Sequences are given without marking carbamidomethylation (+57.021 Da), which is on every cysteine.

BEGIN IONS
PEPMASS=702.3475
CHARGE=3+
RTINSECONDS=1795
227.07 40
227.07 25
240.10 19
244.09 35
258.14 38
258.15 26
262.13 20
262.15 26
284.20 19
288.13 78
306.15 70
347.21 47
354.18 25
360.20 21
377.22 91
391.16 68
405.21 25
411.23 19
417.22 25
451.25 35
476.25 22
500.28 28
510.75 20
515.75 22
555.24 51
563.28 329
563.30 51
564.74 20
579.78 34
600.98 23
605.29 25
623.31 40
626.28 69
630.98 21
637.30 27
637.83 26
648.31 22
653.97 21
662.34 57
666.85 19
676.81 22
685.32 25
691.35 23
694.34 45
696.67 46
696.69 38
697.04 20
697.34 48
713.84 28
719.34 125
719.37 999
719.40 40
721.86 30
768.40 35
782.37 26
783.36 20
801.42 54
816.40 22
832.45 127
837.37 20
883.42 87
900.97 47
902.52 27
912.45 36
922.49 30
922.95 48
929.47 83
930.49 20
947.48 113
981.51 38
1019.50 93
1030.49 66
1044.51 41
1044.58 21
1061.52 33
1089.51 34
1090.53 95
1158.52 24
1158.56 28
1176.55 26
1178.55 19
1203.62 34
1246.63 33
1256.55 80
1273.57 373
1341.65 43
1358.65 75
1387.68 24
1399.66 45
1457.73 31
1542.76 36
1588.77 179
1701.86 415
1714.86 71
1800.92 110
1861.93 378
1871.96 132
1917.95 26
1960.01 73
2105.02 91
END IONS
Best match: DQFTRAPLDNDIGVSEATR
Confidence in the match: 0.99
PTMs: none; Chemical formula: C88H141N27O33; Theoretical neutral mass: 2104.0185 Da; Mass error: +1.0 ppm; Share of listed intensity explained: 53%; Protein: Beta-galactosidase (lacZ, Q8X685); Position in protein: 783-801; Organism: Escherichia coli; Observed mass: 2104.021 Da
Annotated peaks:
347.21 → y3
476.25 → y4
563.28 → y5
662.34 → y6
719.37 → y7
832.45 → y8
947.48 → y9
1061.52 → y10
1176.55 → y11
1457.73 → y14
1714.86 → y16
1861.93 → y17
244.09 → b2
391.16 → b3
648.31 → b5
719.34 → b6
816.40 → b7
929.47 → b8
1044.51 → b9
1158.56 → b10
579.78 → b10++
1273.57 → b11
637.30 → b11++
1542.76 → b14
922.95 → y17-NH3++
227.07 → b2-NH3
912.45 → b8-NH3
1256.55 → b11-NH3
685.32 → b12-NH3++
713.84 → b13-NH3++
691.35 → a6
696.67 → precursor-NH3+++
2105.02 → precursor
555.24 → PLDND internal
Likely co-fragmented peptide: FSAVLEQGAIAAGSDDKAIDK [z=3] - b3 306.15, b4 405.21, y10 1019.50, y11 1090.53, y12 1203.62, y16 1588.77, y17 1701.86, y19 1871.96

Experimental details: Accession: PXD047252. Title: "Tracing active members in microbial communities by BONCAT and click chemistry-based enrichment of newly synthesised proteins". The study's record names Saccharomyces cerevisiae and Escherichia coli str. K-12 substr. W3110. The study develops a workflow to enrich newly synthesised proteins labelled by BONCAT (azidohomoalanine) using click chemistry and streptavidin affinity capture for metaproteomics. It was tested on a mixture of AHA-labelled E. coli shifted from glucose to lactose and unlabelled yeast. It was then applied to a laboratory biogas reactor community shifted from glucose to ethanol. Digestion protease: trypsin. Mass spectrometer used: Bruker Daltonics timsTOF series.